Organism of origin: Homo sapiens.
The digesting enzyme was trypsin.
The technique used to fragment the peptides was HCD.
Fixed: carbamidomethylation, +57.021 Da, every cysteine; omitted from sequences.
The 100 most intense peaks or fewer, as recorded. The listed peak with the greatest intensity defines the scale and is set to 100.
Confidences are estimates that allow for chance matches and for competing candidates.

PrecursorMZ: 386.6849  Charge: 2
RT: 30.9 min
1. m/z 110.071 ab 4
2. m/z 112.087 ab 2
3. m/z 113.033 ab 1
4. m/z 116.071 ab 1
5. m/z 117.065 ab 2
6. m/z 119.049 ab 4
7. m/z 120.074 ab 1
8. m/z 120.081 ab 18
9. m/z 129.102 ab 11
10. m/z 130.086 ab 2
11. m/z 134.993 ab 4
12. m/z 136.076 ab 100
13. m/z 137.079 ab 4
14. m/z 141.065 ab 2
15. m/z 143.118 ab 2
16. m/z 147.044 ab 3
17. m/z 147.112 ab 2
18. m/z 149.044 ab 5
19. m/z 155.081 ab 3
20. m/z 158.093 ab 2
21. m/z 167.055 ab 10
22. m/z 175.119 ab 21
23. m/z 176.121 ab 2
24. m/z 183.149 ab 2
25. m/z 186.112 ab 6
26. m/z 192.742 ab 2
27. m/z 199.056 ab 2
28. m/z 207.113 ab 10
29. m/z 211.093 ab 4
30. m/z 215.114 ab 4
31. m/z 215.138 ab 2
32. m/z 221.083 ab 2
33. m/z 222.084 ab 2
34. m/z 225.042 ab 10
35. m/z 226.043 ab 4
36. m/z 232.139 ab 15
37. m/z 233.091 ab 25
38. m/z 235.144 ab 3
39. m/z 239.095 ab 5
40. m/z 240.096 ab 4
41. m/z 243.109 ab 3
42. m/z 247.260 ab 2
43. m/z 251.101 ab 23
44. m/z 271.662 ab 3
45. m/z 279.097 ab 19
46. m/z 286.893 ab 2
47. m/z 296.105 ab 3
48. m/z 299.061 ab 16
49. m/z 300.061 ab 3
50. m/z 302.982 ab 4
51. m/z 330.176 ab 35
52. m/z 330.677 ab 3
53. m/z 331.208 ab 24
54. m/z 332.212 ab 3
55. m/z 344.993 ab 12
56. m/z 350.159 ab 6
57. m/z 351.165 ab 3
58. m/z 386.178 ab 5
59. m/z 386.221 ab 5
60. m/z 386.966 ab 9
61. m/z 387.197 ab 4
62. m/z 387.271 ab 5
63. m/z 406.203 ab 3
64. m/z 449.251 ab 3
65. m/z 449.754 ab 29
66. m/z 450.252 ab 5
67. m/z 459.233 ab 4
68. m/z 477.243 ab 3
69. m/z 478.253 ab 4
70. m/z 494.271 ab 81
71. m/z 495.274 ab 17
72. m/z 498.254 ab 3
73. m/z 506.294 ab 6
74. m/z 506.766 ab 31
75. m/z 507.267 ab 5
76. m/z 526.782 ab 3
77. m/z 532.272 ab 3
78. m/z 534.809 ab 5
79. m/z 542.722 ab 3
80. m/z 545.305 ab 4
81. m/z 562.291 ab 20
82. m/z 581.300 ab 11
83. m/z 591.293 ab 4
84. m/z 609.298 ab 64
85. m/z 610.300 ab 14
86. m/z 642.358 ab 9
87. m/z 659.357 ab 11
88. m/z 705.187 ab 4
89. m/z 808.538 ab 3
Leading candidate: YDYVGR (confidence 99%)
Modified residues: none
Calculated monoisotopic mass: 771.3552 Da
Error: +0.1 ppm
Explained intensity: 47%
Cleavages seen: 5 of 5
Source protein: Membrane-associated progesterone receptor component 2 (PGRMC2, O15173)
Residues: 194-199
Neutral mass: 771.355 Da
Stretches of unproven order: none
Peaks accounted for: 136.076 -> immonium Y, 494.271 -> y4, 609.298 -> y5, 331.208 -> y3, 251.101 -> a2, 175.119 -> y1, 279.097 -> b2, 495.274 -> y4 13C, 232.139 -> y2, 610.300 -> y5 13C, 137.079 -> immonium Y 13C, 215.114 -> y2-NH3, 591.293 -> y5-H2O, 332.212 -> y3 13C, 477.243 -> y4-NH3, 158.093 -> y1-NH3, 176.121 -> y1 13C, 112.087 -> immonium R-NH3